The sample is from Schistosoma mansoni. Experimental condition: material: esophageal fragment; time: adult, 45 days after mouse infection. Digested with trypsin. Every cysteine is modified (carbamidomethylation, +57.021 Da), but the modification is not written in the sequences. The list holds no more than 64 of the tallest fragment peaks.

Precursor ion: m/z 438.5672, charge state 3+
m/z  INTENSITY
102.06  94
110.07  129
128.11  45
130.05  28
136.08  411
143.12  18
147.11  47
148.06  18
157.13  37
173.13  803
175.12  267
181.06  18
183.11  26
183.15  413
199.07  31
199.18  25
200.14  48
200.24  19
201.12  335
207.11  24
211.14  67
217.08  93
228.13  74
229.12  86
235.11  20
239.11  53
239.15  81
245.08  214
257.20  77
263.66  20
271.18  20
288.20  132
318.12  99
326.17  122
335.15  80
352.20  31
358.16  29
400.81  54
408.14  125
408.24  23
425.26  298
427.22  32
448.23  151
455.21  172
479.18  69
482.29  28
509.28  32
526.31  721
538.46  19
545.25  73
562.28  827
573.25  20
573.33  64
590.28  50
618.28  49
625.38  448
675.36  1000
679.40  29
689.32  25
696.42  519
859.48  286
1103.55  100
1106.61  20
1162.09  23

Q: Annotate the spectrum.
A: 175.12 (y1), 288.20 (y2), 425.26 (y3), 526.31 (y4), 263.66 (y4²⁺), 625.38 (y5), 696.42 (y6), 859.48 (y7), 1103.55 (y9), 211.14 (b2), 326.17 (b3), 455.21 (b4), 618.28 (b5), 689.32 (b6), 271.18 (y2-NH3), 408.24 (y3-NH3), 509.28 (y4-NH3), 183.15 (a2), 427.22 (a4), 590.28 (a5), 173.13 (VT-CO internal), 183.11 (VT-H2O internal), 201.12 (VT internal), 207.11 (YA-CO internal), 217.08 (DE-CO internal), 229.12 (ID internal), 235.11 (YA internal), 239.11 (TH internal), 245.08 (DE internal), 352.20 (THL internal), 358.16 (IDE internal), 408.14 (DEY internal), 479.18 (DEYA internal), 102.06 (imm. E), 110.07 (imm. H), 136.08 (imm. Y)

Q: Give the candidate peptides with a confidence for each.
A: PIDEYAVTHLR
Certainty: 99%

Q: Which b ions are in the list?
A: b2, b3, b4, b5 and b6.